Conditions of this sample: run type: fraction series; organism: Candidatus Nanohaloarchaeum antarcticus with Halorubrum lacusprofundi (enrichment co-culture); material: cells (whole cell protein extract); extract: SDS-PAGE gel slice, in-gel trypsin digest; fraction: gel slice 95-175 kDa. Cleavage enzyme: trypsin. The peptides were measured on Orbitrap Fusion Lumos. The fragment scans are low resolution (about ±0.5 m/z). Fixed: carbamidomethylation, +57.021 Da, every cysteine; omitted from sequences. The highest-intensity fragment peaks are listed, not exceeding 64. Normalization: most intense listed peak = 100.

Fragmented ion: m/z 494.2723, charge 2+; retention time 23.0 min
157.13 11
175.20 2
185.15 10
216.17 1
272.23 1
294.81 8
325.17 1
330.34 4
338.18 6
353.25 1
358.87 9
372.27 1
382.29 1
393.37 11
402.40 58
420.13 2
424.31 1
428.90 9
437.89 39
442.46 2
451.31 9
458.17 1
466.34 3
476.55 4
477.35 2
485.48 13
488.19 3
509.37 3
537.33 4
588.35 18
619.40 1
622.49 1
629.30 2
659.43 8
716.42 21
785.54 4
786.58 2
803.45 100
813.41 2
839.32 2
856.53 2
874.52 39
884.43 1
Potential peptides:
  LASGAHLYR | 99%
Theoretical neutral mass: 986.5298 Da; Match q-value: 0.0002; Neutral mass: 986.530 Da; Order not shown by the fragments: none
Fragment matches: a2 or y1-H2O (157.13); y1 (175.20); b2 (185.15); b3 (272.23); y4++ (294.81); y5++ (330.34); y2 (338.18); y6++ (358.87); b5-H2O (382.29); y7-H2O++ (393.37); y7++ (402.40); y8-H2O++ (428.90); y8++ (437.89); y3 (451.31); prec-H2O++ (485.48); a6 (509.37); b6 (537.33); y4 (588.35); y5 (659.43); y6 (716.42); y7 (803.45); y8-H2O (856.53); y8 (874.52)